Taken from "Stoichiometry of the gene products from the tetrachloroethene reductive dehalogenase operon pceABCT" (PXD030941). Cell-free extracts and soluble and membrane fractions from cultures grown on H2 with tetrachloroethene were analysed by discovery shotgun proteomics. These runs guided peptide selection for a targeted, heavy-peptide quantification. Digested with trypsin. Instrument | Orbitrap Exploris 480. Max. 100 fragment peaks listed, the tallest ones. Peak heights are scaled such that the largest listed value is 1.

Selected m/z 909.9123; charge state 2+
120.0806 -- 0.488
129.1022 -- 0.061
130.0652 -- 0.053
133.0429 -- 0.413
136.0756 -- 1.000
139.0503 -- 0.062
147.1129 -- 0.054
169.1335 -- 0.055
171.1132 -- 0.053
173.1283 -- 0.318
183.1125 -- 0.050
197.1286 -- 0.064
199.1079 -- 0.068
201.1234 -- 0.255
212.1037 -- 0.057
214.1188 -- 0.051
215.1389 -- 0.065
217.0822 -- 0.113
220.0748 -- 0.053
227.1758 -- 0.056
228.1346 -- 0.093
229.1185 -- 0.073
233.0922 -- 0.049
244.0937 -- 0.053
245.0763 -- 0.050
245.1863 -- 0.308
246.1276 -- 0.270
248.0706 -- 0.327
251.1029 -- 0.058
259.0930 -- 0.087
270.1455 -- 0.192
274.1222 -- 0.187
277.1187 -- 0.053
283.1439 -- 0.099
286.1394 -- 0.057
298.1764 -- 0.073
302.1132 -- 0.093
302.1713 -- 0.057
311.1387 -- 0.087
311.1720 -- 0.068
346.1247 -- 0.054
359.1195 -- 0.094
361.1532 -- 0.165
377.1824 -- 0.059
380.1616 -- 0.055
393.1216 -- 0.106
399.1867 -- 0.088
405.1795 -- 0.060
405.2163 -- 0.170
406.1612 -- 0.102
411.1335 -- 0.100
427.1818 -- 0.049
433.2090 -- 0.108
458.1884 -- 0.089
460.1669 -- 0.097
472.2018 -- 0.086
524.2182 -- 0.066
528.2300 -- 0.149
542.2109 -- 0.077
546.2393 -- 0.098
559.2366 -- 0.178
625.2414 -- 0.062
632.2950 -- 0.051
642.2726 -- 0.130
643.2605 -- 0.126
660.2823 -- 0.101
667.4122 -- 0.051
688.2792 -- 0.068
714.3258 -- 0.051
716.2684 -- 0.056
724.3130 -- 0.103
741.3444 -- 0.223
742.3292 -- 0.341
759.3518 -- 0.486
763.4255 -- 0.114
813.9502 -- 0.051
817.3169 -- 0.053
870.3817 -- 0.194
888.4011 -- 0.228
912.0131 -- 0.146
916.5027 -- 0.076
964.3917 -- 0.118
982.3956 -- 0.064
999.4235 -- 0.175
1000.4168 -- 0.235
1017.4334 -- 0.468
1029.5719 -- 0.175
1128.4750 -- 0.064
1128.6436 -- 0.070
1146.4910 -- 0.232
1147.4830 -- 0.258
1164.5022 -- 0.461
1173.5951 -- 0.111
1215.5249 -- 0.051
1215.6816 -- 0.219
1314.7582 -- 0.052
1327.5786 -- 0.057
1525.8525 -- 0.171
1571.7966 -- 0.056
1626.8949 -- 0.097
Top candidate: SLTDENVEEFYSC[Carbamidomethyl]LL (prob. 0.99)
PTMs: carbamidomethylation on C13
Chemical formula: C79H119N17O30S
Calculated mass: 1817.8029 Da
Precursor error: +3.9 ppm
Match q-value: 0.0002
Precursor neutral mass: 1817.810 Da
Peptide ends: one end was not made by the enzyme
Stretches of unproven order: S1-L2, D4-E5
Annotated peaks:
120.08 → imm(F)
133.04 → imm(C(cam))
136.08 → imm(Y)
173.13 → a2
183.11 → b2-H2O
197.13 → int. LT-H2O
201.12 → b2
214.12 → int. NV
215.14 → int. LT
217.08 → int. TD
220.07 → int. SC[Carbamidomethyl]-CO
227.18 → y2-H2O
229.12 → int. VE
233.09 → int. YS-H2O
244.09 → int. EN
245.08 → int. DE
245.19 → y2
246.13 → int. C[Carbamidomethyl]L-CO
248.07 → int. SC[Carbamidomethyl]
251.10 → int. YS
259.09 → int. EE
274.12 → int. C[Carbamidomethyl]L
277.12 → int. EF
283.14 → int. FY-CO
302.17 → b3
311.14 → int. FY
346.12 → int. TDE
359.12 → int. DEN
361.15 → int. SC[Carbamidomethyl]L
393.12 → int. YSC[Carbamidomethyl]-H2O
399.19 → b4-H2O
405.22 → y3
406.16 → int. EEF
411.13 → int. YSC[Carbamidomethyl]
458.19 → int. DENV
460.17 → int. TDEN
472.20 → int. ENVE
524.22 → int. YSC[Carbamidomethyl]L
528.23 → b5-H2O
546.24 → b5
642.27 → b6-H2O
643.26 → b6-NH3
660.28 → b6
741.34 → b7-H2O
742.33 → b7-NH3
759.35 → b7
870.38 → b8-H2O
888.40 → b8
999.42 → b9-H2O
1000.42 → b9-NH3
1017.43 → b9
1146.49 → b10-H2O
1147.48 → b10-NH3
1164.50 → b10
1327.58 → b11